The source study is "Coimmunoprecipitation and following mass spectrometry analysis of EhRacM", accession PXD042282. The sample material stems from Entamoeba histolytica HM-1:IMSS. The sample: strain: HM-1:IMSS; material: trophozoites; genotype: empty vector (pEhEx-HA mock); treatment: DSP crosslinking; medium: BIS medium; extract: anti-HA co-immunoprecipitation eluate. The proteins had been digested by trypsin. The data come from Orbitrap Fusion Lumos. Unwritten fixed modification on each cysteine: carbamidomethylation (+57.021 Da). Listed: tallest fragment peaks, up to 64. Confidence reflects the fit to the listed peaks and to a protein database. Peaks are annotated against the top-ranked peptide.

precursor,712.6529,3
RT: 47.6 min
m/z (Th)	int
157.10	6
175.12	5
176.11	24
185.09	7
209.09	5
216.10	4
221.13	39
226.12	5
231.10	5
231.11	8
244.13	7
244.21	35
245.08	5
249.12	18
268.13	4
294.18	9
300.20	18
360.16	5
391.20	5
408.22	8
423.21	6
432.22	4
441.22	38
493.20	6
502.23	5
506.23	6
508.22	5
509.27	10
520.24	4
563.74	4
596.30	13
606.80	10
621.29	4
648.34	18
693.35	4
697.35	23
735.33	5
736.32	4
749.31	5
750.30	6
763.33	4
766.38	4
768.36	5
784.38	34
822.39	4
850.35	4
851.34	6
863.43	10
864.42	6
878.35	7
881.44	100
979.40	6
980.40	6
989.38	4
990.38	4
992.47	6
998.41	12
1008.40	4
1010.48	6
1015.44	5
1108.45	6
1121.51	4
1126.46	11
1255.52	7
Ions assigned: 294.18 -> y2 +FK | 408.22 -> y3 +N | 509.27 -> y4 +T | 596.30 -> y5 +S | 697.35 -> y6 +T | 784.38 -> y7 +S | 881.44 -> y8 +P | 441.22 -> y8^2+ | 1010.48 -> y9 +E | 822.39 -> y14^2+ | 249.12 -> b2 +FT | 493.20 -> b4 +ED | 621.29 -> b5 +K | 768.36 -> b6 +F | 998.41 -> b8 +DD | 1126.46 -> b9 +Q | 563.74 -> b9^2+ | 1255.52 -> b10 +E | 391.20 -> y3-NH3 | 766.38 -> y7-H2O | 863.43 -> y8-H2O | 432.22 -> y8-H2O^2+ | 992.47 -> y9-H2O | 1121.51 -> y10-NH3 | 231.11 -> b2-H2O | 360.16 -> b3-H2O | 980.40 -> b8-H2O | 221.13 -> a2 | 157.10 -> internal-PS-CO | 185.09 -> internal-PS | 216.10 -> internal-TN | 231.10 -> internal-TE | 244.13 -> internal-DK | 245.08 -> internal-ED | 506.23 -> internal-DKFD | 520.24 -> internal-EDKF
Likeliest peptide: FTEDKFDDQEPSTSTNFK
Confidence: very high, 99%
Other candidates: none close
Molecular formula: C93H134N22O36
Monoisotopic mass: 2134.9331 Da
Intensity explained: 67%
Bond coverage: 13 of 17
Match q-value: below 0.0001
Taxon: Entamoeba histolytica
Precursor neutral mass: 2134.937 Da
Stretches of unproven order: F1-T2, E3-D4, F17-K18